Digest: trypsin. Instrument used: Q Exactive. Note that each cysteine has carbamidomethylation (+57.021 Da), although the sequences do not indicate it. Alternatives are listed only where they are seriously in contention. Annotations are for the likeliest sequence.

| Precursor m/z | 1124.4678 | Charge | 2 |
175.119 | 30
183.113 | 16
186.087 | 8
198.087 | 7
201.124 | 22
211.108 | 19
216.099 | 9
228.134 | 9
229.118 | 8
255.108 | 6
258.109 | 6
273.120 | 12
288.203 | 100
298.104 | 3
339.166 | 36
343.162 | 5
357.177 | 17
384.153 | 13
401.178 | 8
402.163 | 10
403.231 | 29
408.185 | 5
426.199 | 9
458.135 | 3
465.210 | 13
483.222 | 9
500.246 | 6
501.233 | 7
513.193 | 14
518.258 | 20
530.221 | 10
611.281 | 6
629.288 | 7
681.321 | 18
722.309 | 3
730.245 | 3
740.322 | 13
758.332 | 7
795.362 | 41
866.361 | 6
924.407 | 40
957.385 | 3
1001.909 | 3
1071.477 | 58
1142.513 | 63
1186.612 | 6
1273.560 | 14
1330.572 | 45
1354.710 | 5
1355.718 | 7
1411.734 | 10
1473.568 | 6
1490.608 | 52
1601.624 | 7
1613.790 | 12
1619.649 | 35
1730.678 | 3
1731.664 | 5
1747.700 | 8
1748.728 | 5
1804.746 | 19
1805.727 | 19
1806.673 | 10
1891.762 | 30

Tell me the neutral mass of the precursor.
Subtract 1.00728 from the m/z and multiply the result by 2: 2246.921 Da.

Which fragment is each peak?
{"175.119": "y1", "186.087": "int GQ", "198.087": "int QS-H2O", "201.124": "a2", "211.108": "b2-H2O", "216.099": "int QS", "228.134": "int VQ", "229.118": "b2", "255.108": "int QSG-H2O", "258.109": "int QE", "273.120": "int QSG", "288.203": "y2", "339.166": "b3-H2O", "357.177": "b3", "401.178": "int QSGQ", "402.163": "int SGQE", "403.231": "y3", "426.199": "b4-H2O", "483.222": "b5-H2O", "500.246": "y4-H2O", "501.233": "b5", "518.258": "y4", "611.281": "b6-H2O", "629.288": "b6", "681.321": "y5", "740.322": "b7-H2O", "758.332": "b7", "795.362": "y6", "924.407": "y7", "1001.909": "y17-NH3^2", "1071.477": "y8", "1142.513": "y9", "1273.560": "y10", "1330.572": "y11", "1473.568": "y12-NH3", "1490.608": "y12", "1601.624": "y13-H2O", "1619.649": "y13", "1730.678": "b15", "1747.700": "y14", "1891.762": "y16"}

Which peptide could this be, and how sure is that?
EVQSGQECGMAFENYDDIR
Match probability: 0.99

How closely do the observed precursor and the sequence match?
Calculated m/z: 1124.4677; error: +0.1 ppm.

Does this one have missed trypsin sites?
The peptide contains none.

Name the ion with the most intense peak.
Peak m/z 288.203 -> y2: the last 2 residues (IR), charge 1+.